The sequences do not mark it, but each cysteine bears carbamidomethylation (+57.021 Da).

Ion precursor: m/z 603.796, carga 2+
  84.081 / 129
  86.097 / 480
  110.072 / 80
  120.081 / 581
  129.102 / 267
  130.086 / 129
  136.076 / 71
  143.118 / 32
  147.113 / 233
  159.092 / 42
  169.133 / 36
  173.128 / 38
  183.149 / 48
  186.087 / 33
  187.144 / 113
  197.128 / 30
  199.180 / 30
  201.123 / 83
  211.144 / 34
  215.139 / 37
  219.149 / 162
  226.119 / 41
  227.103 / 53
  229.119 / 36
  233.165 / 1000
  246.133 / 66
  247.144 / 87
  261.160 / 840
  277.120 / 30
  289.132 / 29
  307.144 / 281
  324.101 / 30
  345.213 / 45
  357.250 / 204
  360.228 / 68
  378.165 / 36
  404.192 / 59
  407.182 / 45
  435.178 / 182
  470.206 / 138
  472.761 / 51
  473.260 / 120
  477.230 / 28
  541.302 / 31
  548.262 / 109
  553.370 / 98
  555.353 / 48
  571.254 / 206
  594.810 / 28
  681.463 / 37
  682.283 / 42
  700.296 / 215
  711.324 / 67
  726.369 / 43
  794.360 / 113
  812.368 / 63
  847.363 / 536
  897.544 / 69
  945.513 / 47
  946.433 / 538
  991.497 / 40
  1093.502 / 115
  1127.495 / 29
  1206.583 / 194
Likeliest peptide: LFVFETYCK (0.99)
Modified residues: only the fixed ones; Molecular formula: C58H83N11O15S; Monoisotopic mass: 1205.5791 Da; Share of listed intensity explained: 73%; Backbone bonds with an ion: 8 of 8; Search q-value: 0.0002; From protein: Eukaryotic translation initiation factor 3 subunit E (TIF3E1, Q9C5Z3); Position in protein: 347-355; Precursor neutral mass: 1205.577 Da; Order taken from the database: none
Peak labels: 84.081 = Imm-K-NH3, 86.097 = Imm-L/I, 120.081 = Imm-F, 129.102 = y1-H2O, 130.086 = y1-NH3, 136.076 = Imm-Y, 147.113 = y1, 219.149 = FV-CO internal, 233.165 = a2, 247.144 = FV internal, 261.160 = b2, 277.120 = FE internal, 289.132 = y2-H2O, 307.144 = y2, 324.101 = YC internal, 360.228 = b3, 378.165 = FET internal, 470.206 = y3, 571.254 = y4, 682.283 = y5-H2O, 700.296 = y5, 847.363 = y6, 946.433 = y7, 1093.502 = y8, 1206.583 = precursor

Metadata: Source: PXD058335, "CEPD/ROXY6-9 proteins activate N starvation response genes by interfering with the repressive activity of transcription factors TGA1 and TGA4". Organism: Arabidopsis thaliana. Proximity labeling (TurboID) was used to identify proteins near the glutaredoxin-like protein ROXY9/CEPD in Arabidopsis roots, to understand how CEPDs activate nitrogen starvation response genes through TGA1/TGA4 transcription factors. Roots from UBQ10:HA2-TurboID-ROXY9 lines (cepd quadruple mutant background) and a UBQ10:HA2-TurboID control line, grown under full-nutrition or full-to-low nitrogen transfer regimes, were biotin-labeled in 4 independent experiments. Recorded for this sample: strain: Col-0; material: root; treatment: biotin 150 µM, 1 h; extract: streptavidin pull-down of biotinylated proteins. Protein digestion was performed with trypsin. For these measurements the instrument was Q Exactive HF. Fragment m/z values are singly charged equivalents where a charge could be assigned, and as recorded otherwise.